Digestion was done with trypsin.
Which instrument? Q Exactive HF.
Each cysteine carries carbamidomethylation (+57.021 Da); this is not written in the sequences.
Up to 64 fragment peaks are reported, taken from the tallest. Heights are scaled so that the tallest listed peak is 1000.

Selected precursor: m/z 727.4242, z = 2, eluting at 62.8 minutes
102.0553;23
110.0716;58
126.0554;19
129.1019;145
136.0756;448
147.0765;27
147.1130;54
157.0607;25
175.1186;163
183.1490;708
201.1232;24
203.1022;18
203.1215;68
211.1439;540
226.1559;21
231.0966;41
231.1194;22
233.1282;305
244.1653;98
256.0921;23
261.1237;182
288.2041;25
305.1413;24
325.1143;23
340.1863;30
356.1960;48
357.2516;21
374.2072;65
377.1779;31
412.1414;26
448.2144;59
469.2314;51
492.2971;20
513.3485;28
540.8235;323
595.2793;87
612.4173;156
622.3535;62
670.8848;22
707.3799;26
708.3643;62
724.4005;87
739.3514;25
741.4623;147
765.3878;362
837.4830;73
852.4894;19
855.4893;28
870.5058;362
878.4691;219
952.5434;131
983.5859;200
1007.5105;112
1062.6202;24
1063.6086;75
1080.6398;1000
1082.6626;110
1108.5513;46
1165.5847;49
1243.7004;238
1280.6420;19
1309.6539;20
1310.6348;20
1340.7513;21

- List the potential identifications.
  LPYPIEEVRLPK [99%]

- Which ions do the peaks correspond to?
  y1+ = 147.1130, y2+ = 244.1653, y3+ = 357.2516, y4+ = 513.3485, y5+ = 612.4173, y6+ = 741.4623, y7+ = 870.5058, y8+ = 983.5859, y8++ = 492.2971, y9+ = 1080.6398, y9++ = 540.8235, y10+ = 1243.7004, y10++ = 622.3535, y11+ = 1340.7513, y11++ = 670.8848, b2+ = 211.1439, b3+ = 374.2072, y1-H2O+ = 129.1019, y2-H2O+ = 226.1559, y7-H2O+ = 852.4894, y9-H2O+ = 1062.6202, y9-NH3+ = 1063.6086, b3-H2O+ = 356.1960, a2+ = 183.1490, PY-CO internal = 233.1282, PY internal = 261.1237, PIE internal = 340.1863, PIEE internal = 469.2314, PIEEVR internal = 724.4005, imm. E = 102.0553, imm. Y = 136.0756

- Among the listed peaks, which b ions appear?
  b2 and b3.

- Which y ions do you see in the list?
  y1, y2, y3, y4, y5, y6, y7, y8, y9, y10 and y11.

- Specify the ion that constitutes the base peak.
  What appears at m/z 1080.6398 is y9+, namely the last 9 residues (PIEEVRLPK), charge 1+.